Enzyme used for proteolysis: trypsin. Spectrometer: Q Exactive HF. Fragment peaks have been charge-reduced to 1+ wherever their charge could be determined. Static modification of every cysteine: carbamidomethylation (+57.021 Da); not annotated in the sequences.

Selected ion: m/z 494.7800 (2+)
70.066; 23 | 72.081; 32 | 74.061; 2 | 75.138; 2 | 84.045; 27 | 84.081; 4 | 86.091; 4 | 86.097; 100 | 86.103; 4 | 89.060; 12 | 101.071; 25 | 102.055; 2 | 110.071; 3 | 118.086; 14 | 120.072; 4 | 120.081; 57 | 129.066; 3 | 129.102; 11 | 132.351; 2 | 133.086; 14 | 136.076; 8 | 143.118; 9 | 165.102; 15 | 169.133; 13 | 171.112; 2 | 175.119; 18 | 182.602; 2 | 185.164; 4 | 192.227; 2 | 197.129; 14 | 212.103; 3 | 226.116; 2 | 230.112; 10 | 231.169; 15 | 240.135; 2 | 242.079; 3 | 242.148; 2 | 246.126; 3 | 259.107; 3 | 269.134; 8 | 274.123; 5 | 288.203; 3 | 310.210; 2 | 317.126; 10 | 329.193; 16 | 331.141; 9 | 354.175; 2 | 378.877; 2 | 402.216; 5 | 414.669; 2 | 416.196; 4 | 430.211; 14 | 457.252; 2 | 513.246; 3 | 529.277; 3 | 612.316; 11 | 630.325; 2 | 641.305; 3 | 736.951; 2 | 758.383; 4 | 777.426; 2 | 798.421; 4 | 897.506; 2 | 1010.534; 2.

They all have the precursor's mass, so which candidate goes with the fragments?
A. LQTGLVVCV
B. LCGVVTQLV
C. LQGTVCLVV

B, i.e. LCGVVTQLV.

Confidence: 0.99
Fragment ions:
ion	m/z
imm V	72.081
imm T	74.061
imm Q-NH3	84.045
imm L/I	86.097
imm Q	101.071
y1	118.086
y2	231.169
a2	246.126
b2	274.123
internal CGV	317.126
b3	331.141
a4	402.216
internal CGVV	416.196
b4	430.211
b5	529.277
b6-H2O	612.316
b6	630.325
b7	758.383